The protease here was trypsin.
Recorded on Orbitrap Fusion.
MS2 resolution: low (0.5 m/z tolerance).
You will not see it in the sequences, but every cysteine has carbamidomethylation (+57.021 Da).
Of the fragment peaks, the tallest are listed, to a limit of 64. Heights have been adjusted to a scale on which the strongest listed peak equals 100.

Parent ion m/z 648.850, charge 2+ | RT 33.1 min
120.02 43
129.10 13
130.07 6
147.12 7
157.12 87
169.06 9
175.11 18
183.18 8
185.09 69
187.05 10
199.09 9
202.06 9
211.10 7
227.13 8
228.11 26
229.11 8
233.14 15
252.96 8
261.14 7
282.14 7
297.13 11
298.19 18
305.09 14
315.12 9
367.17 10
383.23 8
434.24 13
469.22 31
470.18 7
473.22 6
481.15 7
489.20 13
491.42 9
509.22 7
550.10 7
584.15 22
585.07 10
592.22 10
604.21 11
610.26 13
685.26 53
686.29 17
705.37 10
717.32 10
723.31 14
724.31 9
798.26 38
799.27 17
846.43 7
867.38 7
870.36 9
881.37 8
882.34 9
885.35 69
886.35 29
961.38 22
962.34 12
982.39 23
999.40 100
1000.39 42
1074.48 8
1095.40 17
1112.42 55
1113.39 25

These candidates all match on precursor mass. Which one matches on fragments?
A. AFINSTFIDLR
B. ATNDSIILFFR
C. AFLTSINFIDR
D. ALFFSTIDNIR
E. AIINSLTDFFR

Answer: E (AIINSLTDFFR). Matched ions (b and y): 1 for A, 3 for B, 2 for C, 3 for D and 10 for E.

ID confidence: 99%
Fragment matches: 175.11 = y1 +R, 469.22 = y3 +FF, 584.15 = y4 +D, 685.26 = y5 +T, 798.26 = y6 +L, 885.35 = y7 +S, 999.40 = y8 +N, 1112.42 = y9 +I, 185.09 = b2 +AI, 298.19 = b3 +I, 305.09 = y2-NH3, 867.38 = y7-H2O, 982.39 = y8-NH3, 481.15 = b5-H2O, 157.12 = a2, 120.02 = imm. F, 470.18 = y3 M+1, 585.07 = y4 M+1, 686.29 = y5 M+1, 799.27 = y6 M+1, 886.35 = y7 M+1, 1000.39 = y8 M+1, 1113.39 = y9 M+1